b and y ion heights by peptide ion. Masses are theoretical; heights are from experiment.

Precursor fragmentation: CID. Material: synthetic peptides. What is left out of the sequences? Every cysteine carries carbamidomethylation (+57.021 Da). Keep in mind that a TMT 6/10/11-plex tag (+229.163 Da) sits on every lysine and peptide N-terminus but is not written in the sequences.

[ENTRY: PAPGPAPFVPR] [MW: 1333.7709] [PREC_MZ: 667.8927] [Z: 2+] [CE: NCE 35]
m/z | rel_int | assignment
272.1717 | 6 | y2
327.2230 | 2 | b1
371.2401 | 5 | y3
398.2601 | 43 | b2
552.3343 | 8 | b4
615.3613 | 9 | y5
649.3871 | 1 | b5
720.4242 | 23 | b6
783.4512 | 8 | y7
840.4727 | 5 | y8
937.5254 | 100 | y9
964.5453 | 9 | b8
1008.5625 | 8 | y10
1063.6138 | 20 | b9
1160.6665 | 3 | b10

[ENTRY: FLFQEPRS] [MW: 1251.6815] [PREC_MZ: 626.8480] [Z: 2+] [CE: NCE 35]
m/z | rel_int | assignment
359.2037 | 51 | y3
377.2386 | 7 | b1
488.2463 | 1 | y4
490.3227 | 8 | b2
574.3267 | 11 | b7^2
616.3049 | 8 | y5
637.3911 | 7 | b3
763.3734 | 7 | y6
765.4497 | 14 | b4
876.4574 | 11 | y7
894.4922 | 100 | b5

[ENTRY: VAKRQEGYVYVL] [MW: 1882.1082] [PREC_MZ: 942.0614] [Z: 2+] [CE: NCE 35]
m/z | rel_int | assignment
329.2386 | 2 | b1
585.8716 | 21 | b6^2
614.3823 | 7 | b7^2
695.9140 | 33 | b8^2
713.3868 | 1 | y6
745.4482 | 48 | b9^2
757.5336 | 2 | b3
777.9457 | 4 | y11^2
826.9799 | 100 | b10^2
876.5141 | 74 | b11^2
913.6348 | 4 | b4
1041.6934 | 2 | b5
1126.5891 | 2 | y9
1170.7360 | 6 | b6
1390.8207 | 2 | b8
1483.8470 | 2 | y10
1489.8892 | 3 | b9
1554.8842 | 5 | y11

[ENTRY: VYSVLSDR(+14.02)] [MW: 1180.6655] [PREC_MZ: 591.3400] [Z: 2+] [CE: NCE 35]
m/z | rel_int | assignment
189.1346 | 24 | y1
304.1616 | 1 | y2
329.2386 | 19 | b1
391.1936 | 3 | y3
492.3019 | 12 | b2
504.2776 | 7 | y4
579.3340 | 9 | b3
603.3461 | 4 | y5
678.4024 | 26 | b4
690.3781 | 12 | y6
791.4865 | 26 | b5
853.4414 | 57 | y7
878.5185 | 13 | b6
993.5454 | 100 | b7

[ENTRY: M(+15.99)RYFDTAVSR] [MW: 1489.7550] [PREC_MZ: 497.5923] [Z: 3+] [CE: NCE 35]
m/z | rel_int | assignment
175.1190 | 8 | y1
262.1510 | 2 | y2
267.1557 | 4 | y5^2
348.6887 | 2 | b3^2
361.2194 | 7 | y3
422.2229 | 2 | b4^2
432.2565 | 11 | y4
479.7363 | 100 | y8^2
530.2602 | 1 | b6^2
533.3042 | 74 | y5
557.7856 | 2 | y9^2
565.7787 | 7 | b7^2
615.3129 | 20 | b8^2
648.3311 | 7 | y6
658.8290 | 17 | b9^2
795.3995 | 3 | y7
958.4654 | 5 | y8

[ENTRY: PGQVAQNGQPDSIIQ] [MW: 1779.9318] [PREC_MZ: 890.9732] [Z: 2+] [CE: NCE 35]
m/z | rel_int | assignment
260.1605 | 3 | y2
384.2444 | 1 | b2
460.2766 | 3 | y4
512.3030 | 4 | b3
611.3714 | 12 | b4
672.3563 | 56 | y6
682.4086 | 11 | b5
800.4149 | 6 | y7
810.4671 | 13 | b6
857.4363 | 11 | y8
924.5101 | 10 | b7
971.4792 | 6 | y9
981.5315 | 3 | b8
1099.5378 | 7 | y10
1109.5901 | 100 | b9
1170.5750 | 8 | y11
1269.6433 | 1 | y12
1321.6698 | 4 | b11
1408.7018 | 4 | b12
1521.7859 | 20 | b13
1634.8700 | 2 | b14

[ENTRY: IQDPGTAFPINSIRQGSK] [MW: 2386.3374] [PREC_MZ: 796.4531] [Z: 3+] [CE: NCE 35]
m/z | rel_int | assignment
343.2543 | 3 | b1
376.2757 | 1 | y1
471.3128 | 3 | b2
520.3292 | 1 | y3
586.3398 | 41 | b3
648.3878 | 2 | y4
664.8960 | 5 | y10^2
738.4302 | 3 | y11^2
773.9488 | 2 | y12^2
824.4726 | 2 | y13^2
852.9833 | 1 | y14^2
870.4857 | 1 | b14^2
901.5098 | 100 | y15^2
912.4988 | 2 | b7
959.0232 | 4 | y16^2
1023.0525 | 4 | y17^2
1059.5673 | 3 | b8
1328.7848 | 3 | y10

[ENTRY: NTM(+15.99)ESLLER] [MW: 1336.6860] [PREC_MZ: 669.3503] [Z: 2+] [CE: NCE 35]
m/z | rel_int | assignment
304.1616 | 6 | y2
344.2131 | 24 | b1
417.2456 | 17 | y3
445.2608 | 13 | b2
530.3297 | 8 | y4
592.2962 | 8 | b3
617.3617 | 100 | y5
721.3388 | 52 | b4
746.4043 | 8 | y6
808.3708 | 13 | b5
893.4397 | 12 | y7
921.4549 | 44 | b6
994.4874 | 16 | y8
1034.5389 | 38 | b7
1163.5815 | 77 | b8

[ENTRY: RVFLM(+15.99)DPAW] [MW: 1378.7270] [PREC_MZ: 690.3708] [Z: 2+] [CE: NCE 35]
m/z | rel_int | assignment
205.0972 | 1 | y1
276.1343 | 1 | y2
373.1870 | 13 | y3
386.2713 | 2 | b1
446.7675 | 1 | b5^2
485.3397 | 1 | b2
488.2140 | 2 | y4
504.2809 | 100 | b6^2
552.8073 | 5 | b7^2
588.3259 | 34 | b8^2
632.4081 | 5 | b3
635.2494 | 29 | y5
745.4922 | 2 | b4
748.3334 | 1 | y6
892.5276 | 2 | b5
1007.5546 | 17 | b6
1175.6444 | 2 | b8